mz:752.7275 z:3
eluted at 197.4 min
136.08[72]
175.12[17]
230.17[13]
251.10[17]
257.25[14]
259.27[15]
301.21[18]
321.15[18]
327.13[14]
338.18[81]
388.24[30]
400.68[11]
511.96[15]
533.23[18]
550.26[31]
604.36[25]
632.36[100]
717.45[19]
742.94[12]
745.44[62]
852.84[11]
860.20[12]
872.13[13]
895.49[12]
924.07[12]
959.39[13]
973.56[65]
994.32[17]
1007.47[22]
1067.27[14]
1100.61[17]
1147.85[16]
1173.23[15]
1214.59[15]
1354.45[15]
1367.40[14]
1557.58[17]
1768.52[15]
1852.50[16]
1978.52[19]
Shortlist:
1. [TMT6plex]-ASPFLIDYIEQSIPDYR, probability 0.99
Explained intensity: 62% | Backbone bonds with an ion: 9 of 16 | Source protein: Ribose-phosphate pyrophosphokinase N-terminal domain-containing protein (MGAL_10B076412, A0A8B6E406) | Protein positions: 154-170 | Neutral mass: 2255.161 Da | Residues the ladder does not order: P3-F4, I6-D7, Y8-I9, E10-I13, P14-D15
Peak labels:
136.08[72] imm(Y)
175.12[17] y1
230.17[13] cleaved tag
251.10[17] ?
257.25[14] ?
259.27[15] ?
301.21[18] b1
321.15[18] y2-NH3
327.13[14] ?
338.18[81] y2
388.24[30] b2
400.68[11] ?
511.96[15] ?
533.23[18] y4-NH3
550.26[31] y4
604.36[25] a4
632.36[100] b4
717.45[19] a5
742.94[12] ?
745.44[62] b5
852.84[11] ?
860.20[12] ?
872.13[13] ?
895.49[12] ?
924.07[12] ?
959.39[13] ?
973.56[65] b7
994.32[17] ?
1007.47[22] y8
1067.27[14] ?
1100.61[17] ?
1147.85[16] ?
1173.23[15] ?
1214.59[15] ?
1354.45[15] ?
1367.40[14] ?
1557.58[17] ?
1768.52[15] ?
1852.50[16] ?
1978.52[19] ?

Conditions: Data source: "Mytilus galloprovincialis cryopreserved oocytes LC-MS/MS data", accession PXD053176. Taxon: Mytilus galloprovincialis. Sample details: material: oocytes; multiplexed conditions: seawater control, DMSO 1.5 M, ethylene glycol 1.5 M, each cryoprotectant with flash freezing or monitored slow freezing; fraction: 5. The protein sample was treated with trypsin for digestion. Data acquired on LTQ Orbitrap Elite.